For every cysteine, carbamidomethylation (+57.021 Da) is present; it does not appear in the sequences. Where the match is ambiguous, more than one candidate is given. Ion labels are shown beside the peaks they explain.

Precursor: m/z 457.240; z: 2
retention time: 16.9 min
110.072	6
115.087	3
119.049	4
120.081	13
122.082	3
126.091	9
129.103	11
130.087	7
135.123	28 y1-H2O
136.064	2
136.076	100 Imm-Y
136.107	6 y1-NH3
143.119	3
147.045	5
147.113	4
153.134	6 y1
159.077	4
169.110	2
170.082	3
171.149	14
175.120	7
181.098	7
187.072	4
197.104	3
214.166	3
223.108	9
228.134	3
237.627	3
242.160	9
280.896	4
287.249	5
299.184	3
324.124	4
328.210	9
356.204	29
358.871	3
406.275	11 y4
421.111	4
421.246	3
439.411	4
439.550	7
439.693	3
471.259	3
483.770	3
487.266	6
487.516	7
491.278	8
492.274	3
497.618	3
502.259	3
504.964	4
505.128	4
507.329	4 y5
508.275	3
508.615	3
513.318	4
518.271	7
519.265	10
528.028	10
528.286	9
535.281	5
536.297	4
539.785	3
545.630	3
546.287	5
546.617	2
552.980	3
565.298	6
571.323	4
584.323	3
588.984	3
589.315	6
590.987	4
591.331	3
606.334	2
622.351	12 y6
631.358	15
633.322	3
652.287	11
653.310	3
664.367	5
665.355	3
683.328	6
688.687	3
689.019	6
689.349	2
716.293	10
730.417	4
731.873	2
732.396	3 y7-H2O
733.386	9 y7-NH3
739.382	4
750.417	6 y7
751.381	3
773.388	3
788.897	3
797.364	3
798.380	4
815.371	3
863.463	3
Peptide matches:
1. YQDTPGVK[Label:13C(6)] [highly likely]
Chemical formula: C34[13C]6H62N10O14
Monoisotopic mass: 912.4648 Da
Cleavages seen: 5 of 7
Protein's organism: Mus musculus

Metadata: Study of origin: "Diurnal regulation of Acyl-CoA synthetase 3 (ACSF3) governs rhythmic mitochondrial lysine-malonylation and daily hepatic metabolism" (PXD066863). The specimen is from Mus musculus. The sample: material: liver; genotype: Acsf3 knockdown (sh-Acsf3); time: 21 hour; extract: anti-malonyl-lysine antibody enrichment; spike-in: heavy SILAC liver reference mix. The digesting enzyme was trypsin. Acquisition: HCD on Orbitrap Exploris 480.